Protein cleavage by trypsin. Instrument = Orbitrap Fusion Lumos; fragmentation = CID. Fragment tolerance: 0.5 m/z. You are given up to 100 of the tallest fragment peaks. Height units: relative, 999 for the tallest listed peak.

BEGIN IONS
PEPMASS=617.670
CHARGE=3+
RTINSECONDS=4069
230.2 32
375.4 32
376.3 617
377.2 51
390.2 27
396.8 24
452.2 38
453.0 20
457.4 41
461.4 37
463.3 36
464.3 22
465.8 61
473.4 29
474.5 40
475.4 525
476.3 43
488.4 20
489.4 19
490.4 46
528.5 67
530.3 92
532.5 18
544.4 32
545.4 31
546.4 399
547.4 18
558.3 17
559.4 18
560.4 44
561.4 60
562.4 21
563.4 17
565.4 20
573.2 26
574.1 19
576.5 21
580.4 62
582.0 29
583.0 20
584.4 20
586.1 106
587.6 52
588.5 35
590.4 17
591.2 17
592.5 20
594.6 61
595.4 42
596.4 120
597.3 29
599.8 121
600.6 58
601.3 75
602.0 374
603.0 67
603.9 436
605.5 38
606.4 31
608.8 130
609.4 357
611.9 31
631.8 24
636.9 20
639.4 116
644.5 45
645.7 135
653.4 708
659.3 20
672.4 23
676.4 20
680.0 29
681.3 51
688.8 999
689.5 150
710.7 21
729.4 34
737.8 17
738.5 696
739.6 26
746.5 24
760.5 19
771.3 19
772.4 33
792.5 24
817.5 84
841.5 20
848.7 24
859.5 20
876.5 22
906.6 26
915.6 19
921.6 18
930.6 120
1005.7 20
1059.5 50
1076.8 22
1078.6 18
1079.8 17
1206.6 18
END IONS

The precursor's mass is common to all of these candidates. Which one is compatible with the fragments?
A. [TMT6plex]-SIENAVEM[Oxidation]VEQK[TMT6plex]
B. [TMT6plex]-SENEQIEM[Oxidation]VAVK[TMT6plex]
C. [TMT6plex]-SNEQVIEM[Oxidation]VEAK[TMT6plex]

Option: B; peptide: [TMT6plex]-SENEQIEM[Oxidation]VAVK[TMT6plex]. The counts of b and y ions that match are 2 for A, 15 for B and 8 for C.

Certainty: 0.99
Fragment ions:
y1 376.3
y1 M+1 377.2
y6^2+ 461.4
b6^2+ 465.8
y2 475.4
y2 M+1 476.3
y3-H2O 528.5
b7^2+ 530.3
y3 546.4
y3 M+1 547.4
b3 560.4
y8^2+ 582.0
b8^2+ 603.9
y4 645.7
b9^2+ 653.4
b4-NH3 672.4
b10^2+ 688.8
b11^2+ 738.5
y5 792.5
b5 817.5
y6 921.6
b6 930.6
b7 1059.5
b8 1206.6